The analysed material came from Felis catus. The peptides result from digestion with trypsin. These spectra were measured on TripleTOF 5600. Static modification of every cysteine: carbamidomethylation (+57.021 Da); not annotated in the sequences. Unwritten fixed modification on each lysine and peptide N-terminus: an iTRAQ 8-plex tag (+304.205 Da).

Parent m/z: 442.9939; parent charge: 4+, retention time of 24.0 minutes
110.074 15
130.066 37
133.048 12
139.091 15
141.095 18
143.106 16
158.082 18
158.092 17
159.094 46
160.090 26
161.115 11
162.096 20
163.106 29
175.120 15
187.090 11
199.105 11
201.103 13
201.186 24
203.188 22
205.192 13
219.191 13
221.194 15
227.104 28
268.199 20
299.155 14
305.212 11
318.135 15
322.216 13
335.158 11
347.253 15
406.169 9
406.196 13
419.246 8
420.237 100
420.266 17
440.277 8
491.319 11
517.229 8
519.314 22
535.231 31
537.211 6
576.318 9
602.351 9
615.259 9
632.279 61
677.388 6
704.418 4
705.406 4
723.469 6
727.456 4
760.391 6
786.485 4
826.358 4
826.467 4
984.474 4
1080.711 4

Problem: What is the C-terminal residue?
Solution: The residue is arginine (R).

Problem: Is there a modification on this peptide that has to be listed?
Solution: No, none.

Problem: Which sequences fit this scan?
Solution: DVWKPEACR (0.99)

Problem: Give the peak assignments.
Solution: y1-17 158.092, W immonium 159.094, y1 175.120, tag ion 305.212, b1 420.237, a2 491.319, y4-18 517.229, b2 519.314, y4 535.231, y5-17 615.259, y5 632.279, a3 677.388

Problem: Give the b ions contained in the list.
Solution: b1 and b2.

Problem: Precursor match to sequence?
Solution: The theoretical m/z is 442.9961, which gives an error of -4.9 ppm.